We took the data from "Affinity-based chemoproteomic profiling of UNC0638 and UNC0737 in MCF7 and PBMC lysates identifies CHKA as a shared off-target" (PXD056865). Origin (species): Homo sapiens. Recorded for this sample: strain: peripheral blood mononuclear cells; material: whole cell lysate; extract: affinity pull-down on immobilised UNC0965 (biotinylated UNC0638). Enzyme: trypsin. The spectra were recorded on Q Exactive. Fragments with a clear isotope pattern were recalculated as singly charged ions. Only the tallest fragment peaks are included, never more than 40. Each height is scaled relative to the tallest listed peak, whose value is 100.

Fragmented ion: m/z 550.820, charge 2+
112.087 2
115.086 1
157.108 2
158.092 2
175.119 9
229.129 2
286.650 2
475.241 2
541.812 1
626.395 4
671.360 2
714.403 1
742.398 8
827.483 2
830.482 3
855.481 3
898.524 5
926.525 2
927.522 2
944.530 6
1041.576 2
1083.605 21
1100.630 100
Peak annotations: 1100.63 is prec | 175.12 is y1 | 742.40 is b7 | 944.53 is y9 | 898.52 is a9 | 626.40 is y6 | 855.48 is b8 | 830.48 is y8 | 157.11 is y1-H2O | 229.13 is y2-NH3 | 158.09 is y1-NH3 | 475.24 is b4 | 112.09 is immonium R-NH3 | 926.53 is b9 | 827.48 is a8 | 671.36 is b6 | 286.65 is b5 2+ | 714.40 is a7 | 541.81 is prec-H2O 2+
Peptide candidates:
#1 RNGFPVALAR (prob. 99%)
Modifications: none | Bond coverage: 8 of 9 | Species: Homo sapiens